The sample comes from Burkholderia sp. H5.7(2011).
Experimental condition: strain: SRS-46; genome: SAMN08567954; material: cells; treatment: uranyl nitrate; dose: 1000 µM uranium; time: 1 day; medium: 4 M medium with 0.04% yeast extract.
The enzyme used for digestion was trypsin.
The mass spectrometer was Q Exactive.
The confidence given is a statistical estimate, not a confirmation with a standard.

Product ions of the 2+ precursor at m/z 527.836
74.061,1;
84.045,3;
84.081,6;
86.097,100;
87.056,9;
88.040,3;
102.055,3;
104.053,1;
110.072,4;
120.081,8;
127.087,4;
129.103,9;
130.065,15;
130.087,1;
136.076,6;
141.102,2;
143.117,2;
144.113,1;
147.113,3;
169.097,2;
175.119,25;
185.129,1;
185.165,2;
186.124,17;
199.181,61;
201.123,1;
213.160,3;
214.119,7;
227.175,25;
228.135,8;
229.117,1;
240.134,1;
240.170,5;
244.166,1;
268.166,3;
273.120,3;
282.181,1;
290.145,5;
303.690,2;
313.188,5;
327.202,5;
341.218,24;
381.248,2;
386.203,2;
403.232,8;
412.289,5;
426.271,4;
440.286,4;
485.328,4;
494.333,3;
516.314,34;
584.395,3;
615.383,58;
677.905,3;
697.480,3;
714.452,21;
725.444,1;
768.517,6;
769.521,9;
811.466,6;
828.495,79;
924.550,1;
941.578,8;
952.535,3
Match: LLNVVLIDR, confident, 99%
Mods: none
Explained intensity: 81%
Precursor neutral mass: 1053.657 Da
Annotation:
mz,ion
86.097,imm L/I
87.056,imm N
88.040,imm D
175.119,y_1
185.165,internal-VL-CO
186.124,internal-NV-CO
199.181,a_2
201.123,internal-ID-CO
213.160,internal-VL
214.119,internal-NV
227.175,b_2
228.135,internal-LN
229.117,internal-ID
273.120,y_2-NH3
290.145,y_2
313.188,internal-NVV
327.202,internal-LNV
341.218,b_3
386.203,y_3-NH3
403.232,y_3
412.289,a_4
426.271,internal-LNVV
440.286,b_4
516.314,y_4
615.383,y_5
714.452,y_6
811.466,y_7-NH3
828.495,y_7
924.550,y_8-NH3
941.578,y_8